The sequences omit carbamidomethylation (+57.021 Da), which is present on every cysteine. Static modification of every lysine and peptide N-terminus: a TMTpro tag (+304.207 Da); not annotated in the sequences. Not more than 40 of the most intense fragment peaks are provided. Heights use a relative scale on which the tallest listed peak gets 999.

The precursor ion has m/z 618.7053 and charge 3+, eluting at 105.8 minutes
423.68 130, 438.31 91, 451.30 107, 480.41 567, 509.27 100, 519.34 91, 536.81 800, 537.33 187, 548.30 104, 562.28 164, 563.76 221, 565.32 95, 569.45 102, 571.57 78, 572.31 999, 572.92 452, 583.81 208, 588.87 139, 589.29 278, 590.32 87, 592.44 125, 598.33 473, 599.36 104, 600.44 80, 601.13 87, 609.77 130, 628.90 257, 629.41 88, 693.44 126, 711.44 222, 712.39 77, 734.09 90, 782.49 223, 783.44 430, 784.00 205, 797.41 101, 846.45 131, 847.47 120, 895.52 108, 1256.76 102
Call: VGEGAGALLALPLVQAA (confidence 0.90)
Modifications: only the fixed ones | Chemical formula: C78[13C]7H145N19[15N]2O24 | Precursor error: -0.3 ppm | Cleavages seen: 7 of 16 | Source protein: Nicotinate-nucleotide--dimethylbenzimidazole phosphoribosyltransferase (cobT, A0A291Q6R8) | Residues: 321-337 | Taxon: Streptomyces formicae | Cleavage: one end was not made by the enzyme
Ion assignments: 572.31 is b(10)(2+) or b(3)-H2O, 536.81 is b(9)(2+), 480.41 is b(8)(2+), 598.33 is y(6), 783.44 is b(14)(2+), 628.90 is b(11)(2+), 782.49 is y(8), 711.44 is y(7), 562.28 is a(3), 846.45 is b(7), 693.44 is y(7)-H2O, 895.52 is y(9), 599.36 is y(6) iso1, 1256.76 is b(11), 734.09 is b(13)(2+), 712.39 is y(7) iso1

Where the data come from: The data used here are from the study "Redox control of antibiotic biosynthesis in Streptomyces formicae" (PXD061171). The sample was taken from Streptomyces formicae. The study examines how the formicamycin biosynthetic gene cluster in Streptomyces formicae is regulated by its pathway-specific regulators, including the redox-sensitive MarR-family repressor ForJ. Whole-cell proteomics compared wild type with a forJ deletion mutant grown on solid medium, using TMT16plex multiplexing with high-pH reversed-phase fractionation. Sample details: material: whole-cell biomass; medium: SFM agar; time: 5 days growth. Digestion protease: trypsin. Fragmentation: CID; instrument: Orbitrap Eclipse. Fragment m/z values are accurate only to about 0.5.